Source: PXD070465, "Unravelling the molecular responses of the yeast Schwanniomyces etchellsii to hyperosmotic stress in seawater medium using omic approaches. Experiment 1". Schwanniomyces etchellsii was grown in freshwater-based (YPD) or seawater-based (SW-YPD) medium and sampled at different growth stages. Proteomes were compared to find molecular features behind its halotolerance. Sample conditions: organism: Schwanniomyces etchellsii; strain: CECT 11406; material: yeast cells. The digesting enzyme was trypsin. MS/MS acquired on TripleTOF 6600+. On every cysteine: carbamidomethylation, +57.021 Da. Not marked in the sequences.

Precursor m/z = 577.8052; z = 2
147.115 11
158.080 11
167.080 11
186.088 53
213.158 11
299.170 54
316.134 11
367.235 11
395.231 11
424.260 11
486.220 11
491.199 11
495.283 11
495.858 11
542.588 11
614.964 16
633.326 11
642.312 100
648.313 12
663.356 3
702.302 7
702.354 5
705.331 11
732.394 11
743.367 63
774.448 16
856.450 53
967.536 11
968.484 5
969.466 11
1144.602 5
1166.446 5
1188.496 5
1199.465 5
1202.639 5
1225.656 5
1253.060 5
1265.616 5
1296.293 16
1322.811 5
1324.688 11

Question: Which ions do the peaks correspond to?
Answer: 147.115 -> y1 +K | 642.312 -> y6 | 743.367 -> y7 +T | 856.450 -> y8 +L | 186.088 -> b2 +AN | 299.170 -> b3 +I | 395.231 -> b4-NH3 | 495.283 -> b5-H2O

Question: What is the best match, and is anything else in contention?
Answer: ANILTPGPEDK
Confidence: very strong, 99%

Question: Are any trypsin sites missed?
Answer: The peptide contains none.

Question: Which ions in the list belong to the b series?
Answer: b2 and b3.